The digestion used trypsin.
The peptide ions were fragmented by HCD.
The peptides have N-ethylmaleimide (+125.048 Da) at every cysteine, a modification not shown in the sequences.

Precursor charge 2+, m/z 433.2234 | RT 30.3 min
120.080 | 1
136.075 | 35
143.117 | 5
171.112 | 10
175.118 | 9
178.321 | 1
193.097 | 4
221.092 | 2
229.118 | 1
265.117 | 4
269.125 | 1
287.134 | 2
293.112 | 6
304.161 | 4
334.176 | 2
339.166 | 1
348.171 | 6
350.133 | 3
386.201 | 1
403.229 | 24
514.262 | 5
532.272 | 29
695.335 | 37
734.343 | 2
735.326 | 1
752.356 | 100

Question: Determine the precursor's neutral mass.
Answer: Computed: 864.432 Da. Method: (m/z − 1.00728) × 2.

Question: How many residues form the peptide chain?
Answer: 7 residues in total.

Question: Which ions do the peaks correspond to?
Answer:
Y immonium	136.075
a2	143.117
b2	171.112
y1	175.118
internal-GY-CO	193.097
internal-GY	221.092
internal-EV	229.118
internal-YE-CO	265.117
y2-NH3	287.134
internal-YE	293.112
y2	304.161
b3	334.176
y5-H2O 2+	339.166
y5 2+	348.171
internal-GYE	350.133
y3-NH3	386.201
y3	403.229
y4-H2O	514.262
y4	532.272
y5	695.335
y6-H2O	734.343
y6-NH3	735.326
y6	752.356

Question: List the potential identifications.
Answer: {"LGYEVER": "99%"}

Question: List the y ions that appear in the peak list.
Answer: y1, y2, y3, y4, y5 and y6.

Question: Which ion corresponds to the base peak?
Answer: At m/z 752.356 the ion is y6, which denotes the last 6 residues (GYEVER), charge 1+.

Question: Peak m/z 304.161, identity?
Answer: The ion y2 accounts for m/z 304.161: the last 2 residues (ER), charge 1+.